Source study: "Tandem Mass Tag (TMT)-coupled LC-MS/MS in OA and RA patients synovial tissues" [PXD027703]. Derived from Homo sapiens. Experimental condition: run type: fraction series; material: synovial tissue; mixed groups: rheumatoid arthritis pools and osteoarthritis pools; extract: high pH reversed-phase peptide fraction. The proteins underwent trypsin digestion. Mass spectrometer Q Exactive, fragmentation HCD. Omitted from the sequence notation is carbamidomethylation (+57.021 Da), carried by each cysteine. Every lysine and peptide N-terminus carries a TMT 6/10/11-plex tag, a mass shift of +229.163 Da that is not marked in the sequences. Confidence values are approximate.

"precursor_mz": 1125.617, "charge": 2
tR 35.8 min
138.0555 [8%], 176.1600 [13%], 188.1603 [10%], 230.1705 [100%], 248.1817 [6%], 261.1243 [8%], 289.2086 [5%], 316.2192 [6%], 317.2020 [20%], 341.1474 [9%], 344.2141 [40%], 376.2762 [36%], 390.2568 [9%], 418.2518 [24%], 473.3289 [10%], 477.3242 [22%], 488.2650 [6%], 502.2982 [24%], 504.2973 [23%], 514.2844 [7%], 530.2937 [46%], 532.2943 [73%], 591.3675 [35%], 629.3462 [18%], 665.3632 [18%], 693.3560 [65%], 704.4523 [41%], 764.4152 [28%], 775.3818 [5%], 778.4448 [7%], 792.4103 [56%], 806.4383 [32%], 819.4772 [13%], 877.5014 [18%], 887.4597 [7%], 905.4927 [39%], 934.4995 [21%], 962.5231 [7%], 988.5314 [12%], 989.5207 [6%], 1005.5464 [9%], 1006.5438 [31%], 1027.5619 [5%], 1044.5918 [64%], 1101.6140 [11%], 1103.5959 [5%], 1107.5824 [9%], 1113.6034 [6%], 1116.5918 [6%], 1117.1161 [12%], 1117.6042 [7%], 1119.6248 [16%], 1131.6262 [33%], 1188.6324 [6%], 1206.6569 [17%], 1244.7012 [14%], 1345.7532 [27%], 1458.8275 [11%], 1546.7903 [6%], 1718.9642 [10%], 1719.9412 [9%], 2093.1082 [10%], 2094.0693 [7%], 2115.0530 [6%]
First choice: STNPYITLSPQDINTK
Probability correct: 0.99
Bond coverage: 14 of 15
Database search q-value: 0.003
Protein match: Alpha-actinin-3 (ACTN3, Q08043)
Cleavage: one end was not made by the enzyme
Order taken from the database: P10-Q11
Fragment assignments:
| m/z | ion |
|---|---|
| 230.1705 | intact tag |
| 261.1243 | int PY |
| 289.2086 | a1+ |
| 317.2020 | b1+ |
| 341.1474 | int PQD |
| 376.2762 | y1+ |
| 390.2568 | a2+ |
| 418.2518 | b2+ |
| 477.3242 | y2+ |
| 504.2973 | a3+ |
| 514.2844 | b3-H2O+ |
| 532.2943 | b3+ |
| 591.3675 | y3+ |
| 629.3462 | b4+ |
| 704.4523 | y4+ |
| 764.4152 | a5+ |
| 775.3818 | b5-NH3+ |
| 792.4103 | b5+ |
| 819.4772 | y5+ |
| 877.5014 | a6+ |
| 905.4927 | b6+ |
| 988.5314 | b7-H2O+ |
| 989.5207 | b7-NH3+ |
| 1006.5438 | b7+ |
| 1027.5619 | y7-NH3+ |
| 1044.5918 | y7+ |
| 1101.6140 | b8-H2O+ |
| 1113.6034 | y8-H2O+ |
| 1117.1161 | precursor-NH3++ |
| 1119.6248 | b8+ |
| 1131.6262 | y8+ |
| 1206.6569 | b9+ |
| 1244.7012 | y9+ |
| 1345.7532 | y10+ |
| 1458.8275 | y11+ |
| 1546.7903 | b12+ |
| 1718.9642 | y13+ |